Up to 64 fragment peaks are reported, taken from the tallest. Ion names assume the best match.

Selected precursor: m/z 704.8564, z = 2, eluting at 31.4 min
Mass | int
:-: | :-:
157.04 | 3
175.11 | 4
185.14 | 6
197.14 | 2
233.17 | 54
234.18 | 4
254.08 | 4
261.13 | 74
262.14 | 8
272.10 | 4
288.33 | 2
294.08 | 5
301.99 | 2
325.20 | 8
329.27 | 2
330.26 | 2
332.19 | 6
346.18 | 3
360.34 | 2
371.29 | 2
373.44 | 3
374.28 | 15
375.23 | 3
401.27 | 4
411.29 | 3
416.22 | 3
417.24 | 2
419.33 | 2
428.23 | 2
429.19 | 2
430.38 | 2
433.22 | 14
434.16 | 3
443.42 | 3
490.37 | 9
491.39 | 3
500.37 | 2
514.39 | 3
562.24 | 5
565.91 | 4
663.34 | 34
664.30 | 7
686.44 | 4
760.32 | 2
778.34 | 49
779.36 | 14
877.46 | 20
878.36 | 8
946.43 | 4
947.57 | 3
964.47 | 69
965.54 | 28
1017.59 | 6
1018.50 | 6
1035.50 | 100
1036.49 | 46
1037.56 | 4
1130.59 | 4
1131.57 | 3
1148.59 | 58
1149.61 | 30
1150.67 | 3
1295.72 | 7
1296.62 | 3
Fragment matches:
ion	m/z
y1 +R	175.11
y4 +SGN	433.22
y5 +E	562.24
y6 +T	663.34
y6++	332.19
y7 +D	778.34
y8 +V	877.46
y9 +S	964.47
y10 +A	1035.50
y11 +I	1148.59
y12 +F	1295.72
b2 +IF	261.13
b3 +I	374.28
y2-NH3	272.10
y3-NH3	329.27
y4-NH3	416.22
y7-H2O	760.32
y9-H2O	946.43
y11-H2O	1130.59
b5-H2O	514.39
a2	233.17
b3 M+1	375.23
y4 M+1	434.16
y6 M+1	664.30
y7 M+1	779.36
y8 M+1	878.36
y9-H2O M+1	947.57
y9 M+1	965.54
y10 M+1	1036.49
y11 M+1	1149.61
y12 M+1	1296.62
Candidates, best first: {"IFIASVDTESGNR": "near certain, 99%"}
Modifications: none | Calculated mass: 1407.6994 Da | Matched intensity: 85% | Cleavages seen: 10 of 12 | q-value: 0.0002 | Residues whose order the peaks leave open: S10-N12

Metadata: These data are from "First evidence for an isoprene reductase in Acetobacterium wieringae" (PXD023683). An anaerobic enrichment culture dominated by Acetobacterium wieringae (with a minor Comamonas sp.) was grown on H2/bicarbonate with or without isoprene to find proteins involved in isoprene reduction to methylbutene. Label-free comparative metaproteomics of replicate cultures from both conditions was combined with metagenome-assembled genomes. The sample: organism: enrichment culture (Acetobacterium wieringae and Comamonas sp.); material: cells; medium: H2/bicarbonate minimal medium; treatment: no isoprene; time: 10 days. Peptides were generated by digestion with trypsin. Acquisition details: instrument Orbitrap Fusion Lumos, fragmentation HCD. Expect fragment mass errors of up to 0.5 m/z.